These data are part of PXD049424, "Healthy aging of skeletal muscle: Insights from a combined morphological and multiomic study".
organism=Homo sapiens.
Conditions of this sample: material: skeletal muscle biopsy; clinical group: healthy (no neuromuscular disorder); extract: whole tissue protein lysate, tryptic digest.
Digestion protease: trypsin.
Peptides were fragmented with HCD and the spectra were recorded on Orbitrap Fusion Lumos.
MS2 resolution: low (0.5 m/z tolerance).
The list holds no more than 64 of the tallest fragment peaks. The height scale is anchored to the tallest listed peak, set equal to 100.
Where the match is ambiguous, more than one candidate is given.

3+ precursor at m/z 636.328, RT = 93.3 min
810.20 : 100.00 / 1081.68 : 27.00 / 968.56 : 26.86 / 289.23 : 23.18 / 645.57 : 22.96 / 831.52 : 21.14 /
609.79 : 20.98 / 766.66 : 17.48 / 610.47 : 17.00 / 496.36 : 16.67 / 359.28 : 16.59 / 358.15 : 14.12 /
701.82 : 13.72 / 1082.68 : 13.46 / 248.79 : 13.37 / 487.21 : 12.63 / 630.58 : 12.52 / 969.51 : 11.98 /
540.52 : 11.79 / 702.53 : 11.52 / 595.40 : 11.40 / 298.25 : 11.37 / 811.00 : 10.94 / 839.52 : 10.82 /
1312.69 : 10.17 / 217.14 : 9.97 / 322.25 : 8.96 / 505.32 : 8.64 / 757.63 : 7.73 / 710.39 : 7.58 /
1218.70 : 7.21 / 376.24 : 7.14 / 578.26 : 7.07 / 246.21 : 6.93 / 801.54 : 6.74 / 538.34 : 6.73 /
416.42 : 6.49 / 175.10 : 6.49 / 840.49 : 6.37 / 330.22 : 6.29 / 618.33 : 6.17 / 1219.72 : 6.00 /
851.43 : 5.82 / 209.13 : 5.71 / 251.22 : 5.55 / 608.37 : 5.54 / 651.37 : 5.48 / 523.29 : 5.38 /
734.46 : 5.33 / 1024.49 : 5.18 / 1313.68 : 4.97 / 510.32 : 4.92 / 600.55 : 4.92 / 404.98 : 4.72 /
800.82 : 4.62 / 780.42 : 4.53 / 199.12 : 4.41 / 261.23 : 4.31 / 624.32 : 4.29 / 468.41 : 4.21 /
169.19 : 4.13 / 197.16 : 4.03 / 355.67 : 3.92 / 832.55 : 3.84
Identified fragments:
y1 175.10
y2 246.21
y3 359.28
y4 496.36
y4 2+ 248.79
y5 595.40
y5 2+ 298.25
y6 710.39
y7 839.52
y8 968.56
y9 1081.68
y10 1218.70
y10 2+ 609.79
y11 2+ 645.57
y12 2+ 701.82
y13 2+ 766.66
y14 2+ 810.20
y14 3+ 540.52
b2 289.23
b3 376.24
b4 505.32
b5 618.33
b11 1312.69
b14 2+ 831.52
b3-H2O 358.15
b4-H2O 487.21
a2 261.23
prec-H2O 3+ 630.58
y7 M+1 840.49
y8 M+1 969.51
y9 M+1 1082.68
y10 M+1 1219.72
b11 M+1 1313.68
Peptide matches: {"(+27.99)-FLSELAHLEEDVHLAR": "80%"}
Measured neutral mass: 1905.962 Da